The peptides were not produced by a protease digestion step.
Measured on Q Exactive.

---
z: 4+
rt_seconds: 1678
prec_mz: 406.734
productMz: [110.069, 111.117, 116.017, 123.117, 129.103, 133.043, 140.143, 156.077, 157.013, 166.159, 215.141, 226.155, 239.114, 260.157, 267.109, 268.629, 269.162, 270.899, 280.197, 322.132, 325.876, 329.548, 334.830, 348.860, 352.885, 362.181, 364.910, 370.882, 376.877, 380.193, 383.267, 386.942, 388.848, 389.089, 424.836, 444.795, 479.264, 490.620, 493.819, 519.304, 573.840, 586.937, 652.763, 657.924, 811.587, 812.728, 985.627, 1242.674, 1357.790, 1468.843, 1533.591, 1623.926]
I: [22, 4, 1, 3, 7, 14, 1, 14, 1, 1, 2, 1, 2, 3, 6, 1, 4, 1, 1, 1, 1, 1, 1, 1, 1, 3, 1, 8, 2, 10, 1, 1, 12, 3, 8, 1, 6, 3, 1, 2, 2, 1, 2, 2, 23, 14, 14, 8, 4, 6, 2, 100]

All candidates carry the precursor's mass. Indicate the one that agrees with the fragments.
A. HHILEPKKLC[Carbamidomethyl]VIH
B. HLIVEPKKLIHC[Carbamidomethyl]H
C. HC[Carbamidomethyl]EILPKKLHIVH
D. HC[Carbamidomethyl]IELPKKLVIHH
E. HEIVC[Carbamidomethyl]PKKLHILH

E; HEIVC[Carbamidomethyl]PKKLHILH.

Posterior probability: 0.99
Ions assigned:
156.08	y1
269.16	y2
519.30	y4
260.16	y4 2+
444.80	y7 2+
985.63	y8
1357.79	y11
267.11	b2
380.19	b3
479.26	b4
1242.67	b10
1468.84	b12
362.18	b3-H2O
239.11	a2
110.07	H immonium
133.04	C(cam) immonium